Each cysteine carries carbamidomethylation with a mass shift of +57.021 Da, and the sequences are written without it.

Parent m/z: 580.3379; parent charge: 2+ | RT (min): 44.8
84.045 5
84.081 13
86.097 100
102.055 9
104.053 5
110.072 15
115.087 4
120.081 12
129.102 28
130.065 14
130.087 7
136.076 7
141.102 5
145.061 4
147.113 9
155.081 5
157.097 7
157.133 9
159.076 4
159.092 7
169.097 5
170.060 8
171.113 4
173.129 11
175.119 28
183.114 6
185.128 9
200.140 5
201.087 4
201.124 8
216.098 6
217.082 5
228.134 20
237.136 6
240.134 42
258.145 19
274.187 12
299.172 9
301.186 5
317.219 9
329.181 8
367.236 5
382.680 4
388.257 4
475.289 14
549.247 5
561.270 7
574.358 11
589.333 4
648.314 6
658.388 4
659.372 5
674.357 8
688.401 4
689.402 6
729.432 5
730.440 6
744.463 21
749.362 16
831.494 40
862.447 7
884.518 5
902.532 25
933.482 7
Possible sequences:
- GSLASGLVSAGLK (confidence 99%)
Formula: C50H90N14O17 | Calculated monoisotopic mass: 1158.6608 Da | Bond coverage: 9 of 12 | Protein: FAD-binding PCMH-type domain-containing protein (FRAAL2801, Q0RM07) | Residues: 350-362 | Measured neutral mass: 1158.661 Da | Order not shown by the fragments: G1-S2, G6-L7, G11-L12
Assigned peaks: 147.113 y1, 317.219 y3, 388.257 y4, 475.289 y5, 574.358 y6, 744.463 y8, 831.494 y9, 902.532 y10, 145.061 b2, 258.145 b3, 329.181 b4, 129.102 y1-18, 130.087 y1-17, 884.518 y10-18, 240.134 b3-18, 301.186 a4, 157.133 internal LA-28, 159.076 internal AS, 171.113 internal GL, 173.129 internal SL-28, 183.114 internal SL-18, 185.128 internal LA, 201.124 internal SL, 216.098 internal ASG, 84.081 K-17 immonium, 86.097 L/I immonium

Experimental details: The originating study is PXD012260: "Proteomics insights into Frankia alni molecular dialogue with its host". organism=Frankia alni ACN14a. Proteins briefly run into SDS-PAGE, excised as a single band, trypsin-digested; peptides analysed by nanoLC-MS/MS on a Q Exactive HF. Conditions of this sample: strain: ACN14a. Proteolysis: trypsin.